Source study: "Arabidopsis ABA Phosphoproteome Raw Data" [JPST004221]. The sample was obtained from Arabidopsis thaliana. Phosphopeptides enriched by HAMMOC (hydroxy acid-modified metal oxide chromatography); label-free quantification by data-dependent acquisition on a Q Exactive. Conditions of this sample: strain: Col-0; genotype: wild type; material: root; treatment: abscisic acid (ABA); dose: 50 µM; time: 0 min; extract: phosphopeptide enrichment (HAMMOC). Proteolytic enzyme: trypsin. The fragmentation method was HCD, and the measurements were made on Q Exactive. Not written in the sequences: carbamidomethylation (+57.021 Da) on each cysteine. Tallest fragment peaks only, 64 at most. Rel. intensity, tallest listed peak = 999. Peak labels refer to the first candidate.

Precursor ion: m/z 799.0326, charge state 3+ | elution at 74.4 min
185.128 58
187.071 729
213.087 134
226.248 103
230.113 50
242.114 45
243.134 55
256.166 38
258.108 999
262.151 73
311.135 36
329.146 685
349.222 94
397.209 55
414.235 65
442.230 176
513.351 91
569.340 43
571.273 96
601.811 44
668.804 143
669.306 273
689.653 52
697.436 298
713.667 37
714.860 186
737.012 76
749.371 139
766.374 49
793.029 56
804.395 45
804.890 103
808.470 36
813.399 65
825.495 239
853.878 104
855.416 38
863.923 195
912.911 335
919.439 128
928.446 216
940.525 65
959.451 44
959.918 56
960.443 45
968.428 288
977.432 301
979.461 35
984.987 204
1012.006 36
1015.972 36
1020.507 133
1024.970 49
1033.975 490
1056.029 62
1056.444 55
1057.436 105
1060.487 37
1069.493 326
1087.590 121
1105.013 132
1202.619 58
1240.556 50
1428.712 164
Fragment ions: 513.351 y_4, 697.436 y_6, 349.222 y_6(2+), 825.495 y_7, 940.525 y_8, 1087.590 y_9, 1202.619 y_10, 601.811 y_10(2+), 1428.712 y_12, 714.860 y_12(2+), 912.911 y_15(2+), 977.432 y_16(2+), 1033.975 y_17(2+), 1069.493 y_18(2+), 1105.013 y_19(2+), 737.012 y_19(3+), 187.071 b_2, 258.108 b_3, 329.146 b_4, 442.230 b_5, 571.273 b_6, 808.470 y_7-NH3, 749.371 y_13-H3PO4(2+), 813.399 y_14-H3PO4(2+), 853.878 y_14-NH3(2+), 863.923 y_15-H3PO4(2+), 928.446 y_16-H3PO4(2+), 968.428 y_16-H2O(2+), 984.987 y_17-H3PO4(2+), 1024.970 y_17-H2O(2+), 1020.507 y_18-H3PO4(2+), 1060.487 y_18-H2O(2+), 1056.029 y_19-H3PO4(2+), 311.135 b_4-H2O, 230.113 a_3, 414.235 a_5, 766.374 precursor-H3PO4(3+), 793.029 precursor-H2O(3+), 185.128 int. AL, 243.134 int. LE, 256.166 int. AAL
Candidate peptides:
#1 DAAALETQS[+79.9663]PEDFDQPSPLRK	0.99
Precursor mass error: +0.8 ppm
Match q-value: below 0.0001
Measured neutral mass: 2394.076 Da